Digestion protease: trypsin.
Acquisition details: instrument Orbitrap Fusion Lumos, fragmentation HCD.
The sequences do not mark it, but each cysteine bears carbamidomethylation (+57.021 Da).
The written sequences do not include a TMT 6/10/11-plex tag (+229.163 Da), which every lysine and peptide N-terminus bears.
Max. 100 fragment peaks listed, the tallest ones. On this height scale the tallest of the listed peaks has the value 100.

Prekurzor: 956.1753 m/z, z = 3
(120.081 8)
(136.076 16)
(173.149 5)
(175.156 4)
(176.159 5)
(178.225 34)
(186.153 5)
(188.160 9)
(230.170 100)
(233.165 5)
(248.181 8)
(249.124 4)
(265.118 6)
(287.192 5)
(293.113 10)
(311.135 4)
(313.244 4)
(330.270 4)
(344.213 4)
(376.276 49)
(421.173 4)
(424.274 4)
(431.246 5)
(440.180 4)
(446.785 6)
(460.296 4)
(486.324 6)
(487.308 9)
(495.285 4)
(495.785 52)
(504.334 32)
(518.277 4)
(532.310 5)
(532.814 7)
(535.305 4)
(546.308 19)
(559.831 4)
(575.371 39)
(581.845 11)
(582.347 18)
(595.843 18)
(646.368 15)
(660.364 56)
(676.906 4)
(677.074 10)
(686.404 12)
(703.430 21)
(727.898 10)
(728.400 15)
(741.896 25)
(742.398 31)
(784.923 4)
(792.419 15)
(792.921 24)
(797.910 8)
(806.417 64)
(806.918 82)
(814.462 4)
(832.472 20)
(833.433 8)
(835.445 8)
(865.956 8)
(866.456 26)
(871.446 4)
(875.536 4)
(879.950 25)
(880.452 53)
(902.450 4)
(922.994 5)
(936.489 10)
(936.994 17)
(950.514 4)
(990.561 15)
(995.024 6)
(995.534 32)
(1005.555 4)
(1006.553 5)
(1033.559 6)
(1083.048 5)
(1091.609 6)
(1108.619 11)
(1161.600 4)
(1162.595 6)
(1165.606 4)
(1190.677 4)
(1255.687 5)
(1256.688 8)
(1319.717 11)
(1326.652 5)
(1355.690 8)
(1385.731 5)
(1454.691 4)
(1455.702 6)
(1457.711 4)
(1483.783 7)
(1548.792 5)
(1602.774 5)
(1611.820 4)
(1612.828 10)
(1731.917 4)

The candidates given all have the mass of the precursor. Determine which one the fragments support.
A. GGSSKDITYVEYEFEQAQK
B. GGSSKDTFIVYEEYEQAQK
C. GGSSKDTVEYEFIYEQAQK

C, which is GGSSKDTVEYEFIYEQAQK. Ion types: b and y; matched: 12 for A, 16 for B and 26 for C.

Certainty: confident
Assignments: 376.28 (y(1)), 504.33 (y(2)), 575.37 (y(3)), 703.43 (y(4)), 832.47 (y(5)), 995.53 (y(6)), 1108.62 (y(7)), 1255.69 (y(8)), 287.19 (b(1)), 344.21 (b(2)), 431.25 (b(3)), 518.28 (b(4)), 875.54 (b(5)), 990.56 (b(6)), 495.79 (b(6)++), 1091.61 (b(7)), 546.31 (b(7)++), 1190.68 (b(8)), 595.84 (b(8)++), 1319.72 (b(9)), 660.36 (b(9)++), 741.90 (b(10)++), 1611.82 (b(11)), 806.42 (b(11)++), 879.95 (b(12)++), 936.49 (b(13)++), 486.32 (y(2)-H2O), 487.31 (y(2)-NH3), 686.40 (y(4)-NH3), 814.46 (y(5)-H2O), 797.91 (b(11)-NH3++), 871.45 (b(12)-NH3++), 265.12 (EY-CO internal), 293.11 (EY internal), 421.17 (YEQ internal), 440.18 (YEF internal), 120.08 (immonium F), 136.08 (immonium Y), 230.17 (cleaved tag), 742.40 (b(10)++ 13C), 806.92 (b(11)++ 13C), 936.99 (b(13)++ 13C)